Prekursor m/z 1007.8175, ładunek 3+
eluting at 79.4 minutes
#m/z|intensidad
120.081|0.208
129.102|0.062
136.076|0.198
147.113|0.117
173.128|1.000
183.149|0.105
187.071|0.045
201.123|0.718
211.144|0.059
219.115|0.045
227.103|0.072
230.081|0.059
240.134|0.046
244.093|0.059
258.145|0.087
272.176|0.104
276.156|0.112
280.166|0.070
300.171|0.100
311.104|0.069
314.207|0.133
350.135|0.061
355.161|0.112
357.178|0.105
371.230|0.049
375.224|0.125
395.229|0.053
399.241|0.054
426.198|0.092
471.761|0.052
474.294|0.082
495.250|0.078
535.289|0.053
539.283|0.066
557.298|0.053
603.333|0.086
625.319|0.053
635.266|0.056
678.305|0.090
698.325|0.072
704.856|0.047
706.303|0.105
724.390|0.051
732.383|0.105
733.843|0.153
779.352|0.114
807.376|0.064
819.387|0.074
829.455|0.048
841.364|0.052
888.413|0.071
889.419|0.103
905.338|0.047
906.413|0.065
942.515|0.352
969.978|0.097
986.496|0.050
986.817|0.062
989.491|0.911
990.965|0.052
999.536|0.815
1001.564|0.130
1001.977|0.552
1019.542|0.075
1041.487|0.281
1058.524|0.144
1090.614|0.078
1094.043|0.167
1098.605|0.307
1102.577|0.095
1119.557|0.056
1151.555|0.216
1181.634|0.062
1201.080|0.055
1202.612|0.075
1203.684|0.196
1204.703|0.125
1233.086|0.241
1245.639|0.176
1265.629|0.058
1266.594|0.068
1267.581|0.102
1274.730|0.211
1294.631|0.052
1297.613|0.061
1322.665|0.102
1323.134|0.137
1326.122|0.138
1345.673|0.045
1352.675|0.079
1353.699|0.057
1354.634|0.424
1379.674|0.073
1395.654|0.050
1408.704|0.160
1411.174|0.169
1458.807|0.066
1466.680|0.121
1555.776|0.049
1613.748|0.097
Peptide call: SILGGEYDALPEQAFYM(+15.99)VGPIEEVVEK with a sodium ion in place of a proton (+21.982 Da); the site is not settled
Match confidence: 90%
Runners-up: n/a
Observed mass: 3020.431 Da
Peak annotations:
- imm. F, 120.081
- y1-18, 129.102
- imm. Y, 136.076
- y1, 147.113
- a2, 173.128
- internal LP-28, 183.149
- internal GE, 187.071
- b2, 201.123
- internal LP, 211.144
- internal AF, 219.115
- internal GGE, 244.093
- y2-18, 258.145
- y2, 276.156
- internal YM(+15.99), 311.104
- b3, 314.207
- internal GEY, 350.135
- internal LGGE, 357.178
- b4, 371.230
- y3, 375.224
- y8(2+), 471.761
- y4, 474.294
- b6-18, 539.283
- b6, 557.298
- y5, 603.333
- y12(2+), 704.856
- y6, 732.383
- b9-18, 888.413
- b9, 906.413
- y8, 942.515
- y17-64(2+), 969.978
- y9, 999.536
- y17(2+), 1001.977
- y18(2+), 1058.524
- y19(2+), 1094.043
- y10, 1098.605
- y20-64(2+), 1119.557
- y20(2+), 1151.555
- y21-64(2+), 1201.080
- y21(2+), 1233.086
- y11, 1245.639
- b12, 1267.581
- y22(2+), 1297.613
- y23(2+), 1326.122
- y24(2+), 1354.634
- b13, 1395.654
- y12, 1408.704
- y25(2+), 1411.174
- b14, 1466.680
- y13, 1555.776
- b15, 1613.748

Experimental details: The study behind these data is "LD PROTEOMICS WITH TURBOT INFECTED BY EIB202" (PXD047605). Source organism: Scophthalmus maximus. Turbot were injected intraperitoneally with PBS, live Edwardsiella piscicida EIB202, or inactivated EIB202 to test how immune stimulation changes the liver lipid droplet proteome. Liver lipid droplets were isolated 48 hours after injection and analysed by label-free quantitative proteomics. Proteins were proteolysed with trypsin. The measurements used Q Exactive HF as the mass spectrometer and HCD for fragmentation.